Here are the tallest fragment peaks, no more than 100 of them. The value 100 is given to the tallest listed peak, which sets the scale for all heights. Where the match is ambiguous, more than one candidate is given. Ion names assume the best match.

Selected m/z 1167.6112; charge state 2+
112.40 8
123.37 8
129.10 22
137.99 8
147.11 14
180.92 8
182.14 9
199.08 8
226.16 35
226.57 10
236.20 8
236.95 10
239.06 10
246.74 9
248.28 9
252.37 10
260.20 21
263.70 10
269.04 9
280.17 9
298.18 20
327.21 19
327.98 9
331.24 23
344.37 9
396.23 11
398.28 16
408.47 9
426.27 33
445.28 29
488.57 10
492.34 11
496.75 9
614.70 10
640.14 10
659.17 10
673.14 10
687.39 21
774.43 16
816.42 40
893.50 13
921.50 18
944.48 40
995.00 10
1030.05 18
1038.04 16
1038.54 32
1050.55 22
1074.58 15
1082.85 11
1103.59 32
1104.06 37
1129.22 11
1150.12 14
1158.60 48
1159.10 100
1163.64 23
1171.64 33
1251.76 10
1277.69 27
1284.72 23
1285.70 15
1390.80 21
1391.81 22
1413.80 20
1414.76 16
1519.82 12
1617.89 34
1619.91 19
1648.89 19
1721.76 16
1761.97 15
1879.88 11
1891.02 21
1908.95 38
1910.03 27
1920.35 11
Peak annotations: y1-18 at 129.10 | y1 at 147.11 | b2 at 226.16 | y2 at 260.20 | int. PTV-18 at 280.17 | int. PTV at 298.18 | b3 at 327.21 | y3 at 331.24 | b4 at 426.27 | y4 at 445.28 | y6 at 687.39 | b8 at 774.43 | y7 at 816.42 | b9 at 921.50 | y8 at 944.48 | b19(2+) at 1038.04 | b19(2+) M+1 at 1038.54 | b10 at 1050.55 | prec-18(2+) at 1158.60 | prec-17(2+) at 1159.10 | y11 at 1284.72 | y17 at 1908.95
Best candidate: KPTVGSFGFEINLQENQNALK
Reliability: confident, 99%
Competing matches: none
Modified residues: none
Elemental formula: C104H164N28O33
Mass error: +2.7 ppm
Matched intensity: 45%
Backbone bonds with an ion: 13 of 20
Species: Homo sapiens
Observed mass: 2333.208 Da
Stretches of unproven order: K1-P2, G5-G8, I11-L13, N16-Q17

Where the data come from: This sample is of Homo sapiens origin. Fragmented using HCD.